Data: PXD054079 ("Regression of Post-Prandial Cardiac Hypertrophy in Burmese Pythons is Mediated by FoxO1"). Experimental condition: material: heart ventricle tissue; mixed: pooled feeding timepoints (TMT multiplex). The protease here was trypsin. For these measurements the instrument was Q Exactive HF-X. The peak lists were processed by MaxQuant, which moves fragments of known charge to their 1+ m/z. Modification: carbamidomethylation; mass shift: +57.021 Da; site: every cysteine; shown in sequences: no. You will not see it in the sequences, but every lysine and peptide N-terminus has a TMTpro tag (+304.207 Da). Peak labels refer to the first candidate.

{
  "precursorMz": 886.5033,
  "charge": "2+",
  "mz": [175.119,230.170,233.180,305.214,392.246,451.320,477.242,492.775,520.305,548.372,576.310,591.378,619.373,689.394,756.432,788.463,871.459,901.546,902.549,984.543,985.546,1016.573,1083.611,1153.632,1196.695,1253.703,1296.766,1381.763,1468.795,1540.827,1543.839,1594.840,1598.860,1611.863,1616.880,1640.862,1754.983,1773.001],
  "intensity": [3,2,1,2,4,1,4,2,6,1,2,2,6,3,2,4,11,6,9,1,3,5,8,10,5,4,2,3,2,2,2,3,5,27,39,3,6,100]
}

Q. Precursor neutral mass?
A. The calculation (m/z − 1.00728) × 2 returns 1770.992 Da.

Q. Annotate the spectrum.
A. y1 +R (175.119), y5 (477.242), y6 +V (576.310), y7 +L (689.394), y8 +V (788.463), y9 +I (901.546), y10 +D (1016.573), y11 +H (1153.632), b1 +S (392.246), b2 +Q (520.305), b3 +V (619.373), b4 +H (756.432), b5 +D (871.459), b6 +I (984.543), b7 +V (1083.611), b8 +L (1196.695), a3 (591.378), cleaved tag (305.214)

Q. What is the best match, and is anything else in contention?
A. SQVHDIVLVGGSTR, very strong

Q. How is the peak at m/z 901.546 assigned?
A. It is y9 at m/z 901.546: the last 9 residues (IVLVGGSTR), charge 1+.

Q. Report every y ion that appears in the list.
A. y1, y5, y6, y7, y8, y9, y10 and y11.

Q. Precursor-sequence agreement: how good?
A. The m/z should be 886.5029 in theory, so the error is +0.4 ppm.

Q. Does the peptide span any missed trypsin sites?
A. Zero missed sites.